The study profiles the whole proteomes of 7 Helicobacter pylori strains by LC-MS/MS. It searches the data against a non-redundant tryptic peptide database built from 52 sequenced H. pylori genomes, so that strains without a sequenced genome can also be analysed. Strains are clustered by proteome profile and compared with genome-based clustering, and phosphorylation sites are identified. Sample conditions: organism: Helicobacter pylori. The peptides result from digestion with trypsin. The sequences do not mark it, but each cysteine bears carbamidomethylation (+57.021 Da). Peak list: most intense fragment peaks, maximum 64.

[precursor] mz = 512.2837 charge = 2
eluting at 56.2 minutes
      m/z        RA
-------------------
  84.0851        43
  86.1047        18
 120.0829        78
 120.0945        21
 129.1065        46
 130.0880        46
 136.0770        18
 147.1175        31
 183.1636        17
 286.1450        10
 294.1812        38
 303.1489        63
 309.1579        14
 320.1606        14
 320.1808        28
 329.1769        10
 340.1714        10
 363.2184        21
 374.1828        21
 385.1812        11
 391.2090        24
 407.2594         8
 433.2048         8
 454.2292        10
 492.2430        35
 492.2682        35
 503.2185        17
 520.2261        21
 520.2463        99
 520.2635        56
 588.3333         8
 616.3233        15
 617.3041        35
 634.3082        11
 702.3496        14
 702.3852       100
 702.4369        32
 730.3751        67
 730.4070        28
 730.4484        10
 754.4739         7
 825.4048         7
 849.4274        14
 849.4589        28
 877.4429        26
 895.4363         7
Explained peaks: 702.3852 (a6) | 520.2463 (b4) | 120.0829 (immonium F) | 730.3751 (b6) | 303.1489 (b2-NH3) | 130.0880 (y1-NH3) | 294.1812 (y2) | 617.3041 (b5) | 849.4589 (a7) | 877.4429 (b7) | 391.2090 (b3) | 374.1828 (b3-NH3) | 363.2184 (a3) | 136.0770 (immonium Y) | 503.2185 (b4-NH3) | 616.3233 (y5-NH3) | 309.1579 (b5++) | 407.2594 (y3)
Best hit: YRAEPIFK
Reliability: 90%
Lower-ranked matches: -
PTMs: none | Molecular formula: C49H74N12O12 | Monoisotopic mass: 1022.5549 Da | Precursor mass error: -2.0 ppm | Bonds covered: 5 of 7 | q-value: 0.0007 | Observed mass: 1022.553 Da | Order taken from the database: Y1-A3